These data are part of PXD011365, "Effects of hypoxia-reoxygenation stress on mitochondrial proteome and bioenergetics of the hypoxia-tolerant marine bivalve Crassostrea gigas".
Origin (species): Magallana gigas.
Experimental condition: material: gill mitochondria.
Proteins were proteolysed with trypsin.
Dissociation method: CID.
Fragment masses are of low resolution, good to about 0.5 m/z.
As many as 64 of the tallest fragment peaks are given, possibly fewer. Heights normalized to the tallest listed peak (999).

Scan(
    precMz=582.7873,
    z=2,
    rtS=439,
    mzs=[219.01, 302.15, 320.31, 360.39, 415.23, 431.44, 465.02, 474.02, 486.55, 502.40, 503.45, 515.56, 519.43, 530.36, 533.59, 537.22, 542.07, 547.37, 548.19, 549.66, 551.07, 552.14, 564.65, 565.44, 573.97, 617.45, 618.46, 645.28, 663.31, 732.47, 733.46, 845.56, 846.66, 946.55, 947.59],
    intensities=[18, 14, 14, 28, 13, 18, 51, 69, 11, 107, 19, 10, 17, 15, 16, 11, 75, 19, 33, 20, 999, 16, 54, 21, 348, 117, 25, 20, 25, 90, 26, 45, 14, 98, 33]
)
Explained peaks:
y3 360.39
y9-H2O++ 465.02
y9++ 474.02
y5 502.40
y5 isotope 503.45
b5-H2O 530.36
b5 548.19
precursor-H2O++ 573.97
y6 617.45
y6 isotope 618.46
b6 663.31
y7 732.47
y7 isotope 733.46
y8 845.56
y8 isotope 846.66
y9 946.55
y9 isotope 947.59
First choice: AM[Oxidation]TLDDAAGKR (confidence 0.99)
PTMs: oxidation on M2
Chemical formula: C46H81N15O18S
Calculated monoisotopic mass: 1163.5605 Da
Explained intensity: 46%
Bonds covered: 6 of 10
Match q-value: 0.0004
Neutral mass: 1163.560 Da
Stretches of unproven order: A1-M2, G9-R11